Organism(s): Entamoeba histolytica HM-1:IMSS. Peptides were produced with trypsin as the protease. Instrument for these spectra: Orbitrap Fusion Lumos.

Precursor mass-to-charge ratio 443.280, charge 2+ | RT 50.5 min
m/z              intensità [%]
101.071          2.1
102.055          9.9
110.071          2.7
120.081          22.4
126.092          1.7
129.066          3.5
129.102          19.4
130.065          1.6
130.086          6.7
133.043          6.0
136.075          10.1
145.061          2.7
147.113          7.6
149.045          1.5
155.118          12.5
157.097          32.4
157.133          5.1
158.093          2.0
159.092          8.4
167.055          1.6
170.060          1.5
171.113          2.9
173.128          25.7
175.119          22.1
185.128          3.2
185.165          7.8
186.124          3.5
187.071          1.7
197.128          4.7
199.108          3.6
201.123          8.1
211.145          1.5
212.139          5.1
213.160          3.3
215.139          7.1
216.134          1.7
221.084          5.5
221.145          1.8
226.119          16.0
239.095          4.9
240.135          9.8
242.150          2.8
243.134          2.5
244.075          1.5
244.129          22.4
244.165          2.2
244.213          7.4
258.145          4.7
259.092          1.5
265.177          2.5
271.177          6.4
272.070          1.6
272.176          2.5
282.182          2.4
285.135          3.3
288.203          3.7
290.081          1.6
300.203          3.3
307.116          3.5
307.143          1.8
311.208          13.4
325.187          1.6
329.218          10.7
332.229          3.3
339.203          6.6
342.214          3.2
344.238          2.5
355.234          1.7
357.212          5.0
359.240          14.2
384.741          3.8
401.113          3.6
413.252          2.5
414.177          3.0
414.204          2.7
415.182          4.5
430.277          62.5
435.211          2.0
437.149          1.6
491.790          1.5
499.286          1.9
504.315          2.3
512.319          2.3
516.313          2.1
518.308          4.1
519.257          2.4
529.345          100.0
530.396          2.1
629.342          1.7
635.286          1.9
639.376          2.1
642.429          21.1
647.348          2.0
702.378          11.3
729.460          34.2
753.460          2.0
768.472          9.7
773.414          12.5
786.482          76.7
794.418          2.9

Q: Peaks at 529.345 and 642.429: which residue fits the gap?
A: The residue mass of leucine or isoleucine (L/I) is 113.084, which matches the gap of 113.084.

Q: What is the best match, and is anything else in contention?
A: {"VGSIVAAIR": "99%"}

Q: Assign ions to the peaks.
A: [(129.102, "a2"), (145.061, "internal GS"), (157.097, "b2"), (157.133, "internal AI-CO"), (158.093, "y1-NH3"), (171.113, "internal VA"), (173.128, "internal SI-CO"), (175.119, "y1"), (185.128, "internal AI"), (185.165, "internal IV-CO"), (201.123, "internal SI"), (213.160, "internal IV"), (216.134, "a3"), (226.119, "b3-H2O"), (240.135, "internal GSI-H2O"), (242.150, "internal VAA"), (244.129, "b3"), (258.145, "internal GSI"), (265.177, "y5 2+"), (271.177, "y2-NH3"), (288.203, "y2"), (329.218, "a4"), (339.203, "b4-H2O"), (342.214, "y3-NH3"), (355.234, "internal IVAA"), (357.212, "b4"), (359.240, "y3"), (384.741, "y8-H2O 2+"), (413.252, "y4-NH3"), (430.277, "y4"), (512.319, "y5-NH3"), (529.345, "y5"), (642.429, "y6"), (729.460, "y7"), (768.472, "y8-H2O"), (786.482, "y8")]

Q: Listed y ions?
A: y1, y2, y3, y4, y5, y6, y7 and y8.

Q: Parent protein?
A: Elongation factor 2 (EHI_166810, B1N306), residues 847 to 855 (shared; other genes: 2).

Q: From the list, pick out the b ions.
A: b2, b3 and b4.